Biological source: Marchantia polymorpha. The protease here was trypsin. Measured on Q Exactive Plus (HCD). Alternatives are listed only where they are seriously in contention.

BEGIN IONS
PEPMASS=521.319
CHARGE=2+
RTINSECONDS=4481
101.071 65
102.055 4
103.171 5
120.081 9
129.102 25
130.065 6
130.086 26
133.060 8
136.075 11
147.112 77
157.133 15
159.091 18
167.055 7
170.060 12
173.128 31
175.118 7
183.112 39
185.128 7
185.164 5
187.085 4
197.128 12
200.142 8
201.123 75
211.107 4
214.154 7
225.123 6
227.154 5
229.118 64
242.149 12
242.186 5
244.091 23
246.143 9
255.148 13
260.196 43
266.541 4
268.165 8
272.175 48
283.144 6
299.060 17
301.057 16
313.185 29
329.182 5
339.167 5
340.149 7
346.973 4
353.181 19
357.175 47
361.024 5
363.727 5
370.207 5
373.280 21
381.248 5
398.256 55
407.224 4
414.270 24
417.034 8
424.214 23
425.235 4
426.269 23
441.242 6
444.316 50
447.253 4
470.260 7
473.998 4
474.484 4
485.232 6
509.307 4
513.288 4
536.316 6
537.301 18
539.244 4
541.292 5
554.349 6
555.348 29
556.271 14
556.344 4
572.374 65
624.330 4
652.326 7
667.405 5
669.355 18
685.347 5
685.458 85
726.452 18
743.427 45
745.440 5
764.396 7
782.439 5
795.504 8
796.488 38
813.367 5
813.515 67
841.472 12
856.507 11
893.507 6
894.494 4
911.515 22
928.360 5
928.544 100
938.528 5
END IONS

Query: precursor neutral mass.
The m/z less the proton mass (1.00728), all multiplied by 2, is 1040.623 Da.

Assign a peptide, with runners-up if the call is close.
LDQLQALIK 99%

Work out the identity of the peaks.
immonium Q 101.071 | y1-H2O 129.102 | y1-NH3 130.086 | y1 147.112 | int. AL-CO 157.133 | int. AL 185.128 | a2 201.123 | b2-H2O 211.107 | int. QL-CO 214.154 | b2 229.118 | int. QL 242.149 | y2-H2O 242.186 | int. DQ 244.091 | y2 260.196 | int. LQA 313.185 | a3 329.182 | b3-H2O 339.167 | b3-NH3 340.149 | b3 357.175 | int. QLQ 370.207 | y3 373.280 | int. LQAL 426.269 | int. QLQA 441.242 | y4 444.316 | b4 470.260 | int. DQLQ 485.232 | y5-NH3 555.348 | y5 572.374 | b6-NH3 652.326 | b6 669.355 | y6 685.458 | b7 782.439 | y7-NH3 796.488 | y7 813.515 | y8-NH3 911.515 | y8 928.544

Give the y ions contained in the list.
y1, y2, y3, y4, y5, y6, y7 and y8.

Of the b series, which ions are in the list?
b2, b3, b4, b6 and b7.

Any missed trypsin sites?
None present.